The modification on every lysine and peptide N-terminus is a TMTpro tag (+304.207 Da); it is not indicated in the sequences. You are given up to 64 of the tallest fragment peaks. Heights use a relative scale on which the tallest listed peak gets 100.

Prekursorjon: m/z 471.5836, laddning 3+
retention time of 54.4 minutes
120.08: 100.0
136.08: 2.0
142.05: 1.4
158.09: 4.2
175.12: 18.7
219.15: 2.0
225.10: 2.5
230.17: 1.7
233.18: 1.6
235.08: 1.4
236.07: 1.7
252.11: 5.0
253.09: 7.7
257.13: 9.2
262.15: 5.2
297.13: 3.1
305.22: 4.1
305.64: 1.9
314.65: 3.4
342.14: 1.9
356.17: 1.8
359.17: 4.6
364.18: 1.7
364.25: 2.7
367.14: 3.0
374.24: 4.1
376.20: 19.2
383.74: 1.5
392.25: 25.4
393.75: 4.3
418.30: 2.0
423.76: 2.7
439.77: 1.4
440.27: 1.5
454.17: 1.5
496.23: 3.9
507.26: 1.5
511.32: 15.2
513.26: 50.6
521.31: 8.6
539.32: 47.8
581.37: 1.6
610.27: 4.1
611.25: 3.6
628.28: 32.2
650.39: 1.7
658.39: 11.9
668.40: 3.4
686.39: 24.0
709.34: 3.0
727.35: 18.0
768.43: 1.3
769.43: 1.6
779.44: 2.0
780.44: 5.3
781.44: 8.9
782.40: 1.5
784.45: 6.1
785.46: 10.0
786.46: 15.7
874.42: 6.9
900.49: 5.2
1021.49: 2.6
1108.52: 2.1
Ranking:
  SFFVDHNSR (99%)
Mods: only the fixed ones; Calculated mass: 1411.7169 Da; Precursor error: +8.5 ppm; Intensity explained: 84%; Cleavages seen: 8 of 8; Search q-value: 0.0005; Observed mass: 1411.729 Da; Order not fixed by the main ion series: none
Fragment matches:
175.12: y1
262.15: y2
376.20: y3
513.26: y4
257.13: y4²⁺
628.28: y5
314.65: y5²⁺
727.35: y6
364.18: y6²⁺
874.42: y7
1021.49: y8
392.25: b1
539.32: b2
686.39: b3
785.46: b4
900.49: b5
158.09: y1-NH3
359.17: y3-NH3
496.23: y4-NH3
610.27: y5-H2O
611.25: y5-NH3
305.64: y5-H2O²⁺
709.34: y6-H2O
521.31: b2-H2O
364.25: a1
511.32: a2
658.39: a3
225.10: DH-CO internal
252.11: HN internal
253.09: DH internal
367.14: DHN internal
454.17: DHNS internal
120.08: immonium F
305.22: tag ion

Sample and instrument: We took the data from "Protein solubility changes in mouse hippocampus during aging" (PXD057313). Sample organism: Mus musculus. Sample conditions: run type: fraction series; material: hippocampus; fraction: 6. Proteins were subjected to digestion with trypsin. Mass spectrometer: Orbitrap Exploris 480. Fragmentation method: HCD.